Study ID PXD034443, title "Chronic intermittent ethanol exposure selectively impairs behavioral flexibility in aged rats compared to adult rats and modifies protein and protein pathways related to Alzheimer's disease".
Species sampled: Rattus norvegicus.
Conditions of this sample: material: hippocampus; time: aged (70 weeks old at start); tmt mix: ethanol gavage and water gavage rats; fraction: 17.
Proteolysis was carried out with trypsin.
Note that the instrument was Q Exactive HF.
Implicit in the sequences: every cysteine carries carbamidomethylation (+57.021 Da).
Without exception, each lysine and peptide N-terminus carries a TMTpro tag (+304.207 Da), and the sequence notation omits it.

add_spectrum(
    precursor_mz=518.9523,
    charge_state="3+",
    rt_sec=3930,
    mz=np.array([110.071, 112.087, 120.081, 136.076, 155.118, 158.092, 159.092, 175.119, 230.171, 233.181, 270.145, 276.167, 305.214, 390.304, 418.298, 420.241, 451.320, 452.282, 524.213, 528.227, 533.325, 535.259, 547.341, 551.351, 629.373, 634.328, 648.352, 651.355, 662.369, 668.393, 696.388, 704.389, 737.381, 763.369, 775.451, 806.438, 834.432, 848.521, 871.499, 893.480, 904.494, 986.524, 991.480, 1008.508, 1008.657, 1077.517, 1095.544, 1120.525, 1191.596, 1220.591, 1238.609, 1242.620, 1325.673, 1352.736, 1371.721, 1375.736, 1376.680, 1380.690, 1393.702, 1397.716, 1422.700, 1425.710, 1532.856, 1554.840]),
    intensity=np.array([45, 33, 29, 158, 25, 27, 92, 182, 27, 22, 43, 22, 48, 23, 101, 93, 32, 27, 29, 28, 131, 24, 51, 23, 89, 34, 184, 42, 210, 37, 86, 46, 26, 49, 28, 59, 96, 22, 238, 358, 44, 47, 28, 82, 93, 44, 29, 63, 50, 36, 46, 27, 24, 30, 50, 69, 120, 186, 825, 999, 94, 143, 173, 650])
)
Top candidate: LEDLEVVQQR, carrying a sodium ion in place of a proton (+21.982 Da) at an undetermined site
Confidence: good
Next best: none found
Protein's organism: Rattus norvegicus
Precursor neutral mass: 1553.835 Da
Annotation:
| m/z | ion |
|---|---|
| 1554.840 | precursor |
| 893.480 | y7 |
| 662.369 | b3 |
| 175.119 | y1 |
| 418.298 | b1 |
| 629.373 | y5 |
| 1008.508 | y8 |
| 1120.525 | y9-NH3 |
| 547.341 | b2 |
| 763.369 | y6-NH3 |
| 305.214 | whole tag |
| 112.087 | R-NH3 immonium |
| 775.451 | b4 |
| 991.480 | y8-NH3 |
| 158.092 | y1-NH3 |
| 390.304 | a1 |